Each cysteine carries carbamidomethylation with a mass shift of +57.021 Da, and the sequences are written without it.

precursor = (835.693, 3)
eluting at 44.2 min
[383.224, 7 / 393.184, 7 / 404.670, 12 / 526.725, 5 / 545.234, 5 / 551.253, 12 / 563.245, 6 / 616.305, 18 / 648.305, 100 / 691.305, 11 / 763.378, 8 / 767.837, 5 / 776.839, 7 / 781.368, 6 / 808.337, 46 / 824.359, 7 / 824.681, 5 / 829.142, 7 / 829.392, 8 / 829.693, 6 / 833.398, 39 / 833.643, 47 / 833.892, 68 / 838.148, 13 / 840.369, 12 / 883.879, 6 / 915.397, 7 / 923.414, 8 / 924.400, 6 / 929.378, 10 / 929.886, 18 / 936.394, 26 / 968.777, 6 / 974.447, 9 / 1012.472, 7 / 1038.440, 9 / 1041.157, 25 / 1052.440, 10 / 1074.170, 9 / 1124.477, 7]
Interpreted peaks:
y3 +SMR	393.184
y5 +GT	551.253
y6 +P	648.305
y7 +C	808.337
y7++	404.670
y8 +Q	936.394
y10 +ST	1124.477
b5	616.305
b6 +F	763.378
b7 +C	923.414
b8 +E	1052.440
b8++	526.725
b11++ +LTD	691.305
b15++	929.378
b13-NH3++	776.839
b14-H2O++	840.369
prec-H2O+++	829.693
b15++ 13C	929.886
Possible peptides:
- VKDCIFCELTDSTQCPGTSMR (secure)
Modified residues: only the fixed ones; Elemental formula: C101H165N29O37S4; Calculated mass: 2504.0804 Da; Share of listed intensity explained: 51%; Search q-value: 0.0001

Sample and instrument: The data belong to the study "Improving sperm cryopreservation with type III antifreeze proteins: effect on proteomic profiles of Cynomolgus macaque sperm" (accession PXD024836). Sample conditions: organism: Macaca fascicularis; material: sperm. Proteins were subjected to digestion with trypsin. The measurements were made on timsTOF Pro.